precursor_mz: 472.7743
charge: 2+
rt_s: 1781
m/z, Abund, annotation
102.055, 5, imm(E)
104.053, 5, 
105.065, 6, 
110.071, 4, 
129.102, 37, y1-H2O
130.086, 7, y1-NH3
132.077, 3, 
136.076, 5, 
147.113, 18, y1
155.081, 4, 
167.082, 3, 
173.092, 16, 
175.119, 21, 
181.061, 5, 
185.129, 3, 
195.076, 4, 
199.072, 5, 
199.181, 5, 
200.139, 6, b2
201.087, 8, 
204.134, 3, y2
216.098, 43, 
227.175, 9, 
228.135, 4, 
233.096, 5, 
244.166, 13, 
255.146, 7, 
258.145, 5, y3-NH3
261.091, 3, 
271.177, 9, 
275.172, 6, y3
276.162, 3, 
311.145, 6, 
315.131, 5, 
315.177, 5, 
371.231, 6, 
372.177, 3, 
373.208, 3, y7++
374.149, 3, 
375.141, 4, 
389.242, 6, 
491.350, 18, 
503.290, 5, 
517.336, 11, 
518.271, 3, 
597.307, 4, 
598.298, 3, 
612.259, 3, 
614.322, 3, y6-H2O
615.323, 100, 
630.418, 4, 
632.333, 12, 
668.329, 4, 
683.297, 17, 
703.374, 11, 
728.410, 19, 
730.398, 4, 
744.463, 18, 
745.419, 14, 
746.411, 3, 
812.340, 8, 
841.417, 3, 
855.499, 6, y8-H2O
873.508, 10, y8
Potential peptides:
1) AKLEEVAGK | very high
Molecular formula: C41H73N11O14 | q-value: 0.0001 | Protein: arginine kinase (g.35283, A0A1B6EIN3) | Precursor neutral mass: 943.534 Da

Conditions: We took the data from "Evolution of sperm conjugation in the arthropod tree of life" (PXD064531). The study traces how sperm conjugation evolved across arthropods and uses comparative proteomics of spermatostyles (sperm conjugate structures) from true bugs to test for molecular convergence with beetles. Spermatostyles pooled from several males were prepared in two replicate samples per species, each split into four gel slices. Sample conditions: organism: Cuerna striata; material: spermatostyles (pooled from several males); extract: SDS-PAGE gel slice, in-gel tryptic digest; fraction: gel slice 2. The enzyme used for digestion was trypsin. These spectra were measured on Orbitrap Fusion Lumos.